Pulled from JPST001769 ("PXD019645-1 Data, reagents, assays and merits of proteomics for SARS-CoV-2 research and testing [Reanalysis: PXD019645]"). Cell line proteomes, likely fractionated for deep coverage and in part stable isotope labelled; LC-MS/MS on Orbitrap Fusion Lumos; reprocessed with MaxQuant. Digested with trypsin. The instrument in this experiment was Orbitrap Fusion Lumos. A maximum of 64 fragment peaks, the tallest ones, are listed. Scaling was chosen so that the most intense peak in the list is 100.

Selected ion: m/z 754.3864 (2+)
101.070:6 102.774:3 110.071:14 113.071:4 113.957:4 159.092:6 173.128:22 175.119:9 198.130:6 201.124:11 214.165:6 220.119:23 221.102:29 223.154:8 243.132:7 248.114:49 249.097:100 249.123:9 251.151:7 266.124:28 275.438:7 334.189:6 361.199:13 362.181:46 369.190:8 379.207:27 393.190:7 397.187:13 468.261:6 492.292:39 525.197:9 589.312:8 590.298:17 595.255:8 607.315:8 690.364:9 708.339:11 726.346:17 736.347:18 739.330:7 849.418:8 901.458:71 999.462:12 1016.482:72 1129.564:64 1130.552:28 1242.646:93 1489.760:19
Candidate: QHLLDFFDIFGR
Confidence: 0.99
Not ruled out: nothing close
PTMs: none
Precursor mass error: -2.5 ppm
Intensity explained: 71%
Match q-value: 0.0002
Fragment matches: 101.070 (a(1)) | 110.071 (imm. H) | 175.119 (y(1)) | 223.154 (HL-CO internal) | 248.114 (b(2)-H2O) | 249.097 (b(2)-NH3) | 251.151 (HL internal) | 266.124 (b(2)) | 361.199 (b(3)-H2O) | 362.181 (b(3)-NH3) | 379.207 (b(3)) | 492.292 (b(4)) | 525.197 (DFFD internal) | 589.312 (b(5)-H2O) | 590.298 (b(5)-NH3) | 607.315 (b(5)) | 690.364 (y(11)^2) | 901.458 (b(7)) | 999.462 (b(8)-NH3) | 1016.482 (b(8)) | 1129.564 (b(9)) | 1242.646 (y(10))